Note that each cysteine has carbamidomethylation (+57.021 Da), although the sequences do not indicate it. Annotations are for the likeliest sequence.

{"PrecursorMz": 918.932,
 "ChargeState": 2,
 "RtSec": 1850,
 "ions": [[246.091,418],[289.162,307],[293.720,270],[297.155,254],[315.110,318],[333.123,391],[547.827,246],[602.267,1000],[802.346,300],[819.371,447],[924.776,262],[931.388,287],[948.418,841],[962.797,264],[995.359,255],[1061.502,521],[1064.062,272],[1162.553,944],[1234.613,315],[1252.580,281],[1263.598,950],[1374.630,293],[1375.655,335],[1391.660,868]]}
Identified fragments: y2 = 289.162 | y6 = 819.371 | y7 = 948.418 | y8 = 1061.502 | y9 = 1162.553 | y10 = 1263.598 | y11 = 1391.660 | b2 = 246.091 | b3 = 333.123 | y4-H2O = 602.267 | y6-NH3 = 802.346 | y7-NH3 = 931.388 | y11-NH3 = 1374.630 | b3-H2O = 315.110
Possible sequences: {"MNSLQTTIEQAW(+15.99)ENR": "favoured"}
Neutral mass: 1835.849 Da

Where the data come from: Organism: Flavobacterium johnsoniae UW101. Conditions of this sample: strain: UW101; extract: SDS-PAGE gel bands, trypsin digest. The protein sample was treated with trypsin for digestion. The mass spectrometer was Orbitrap Fusion Lumos.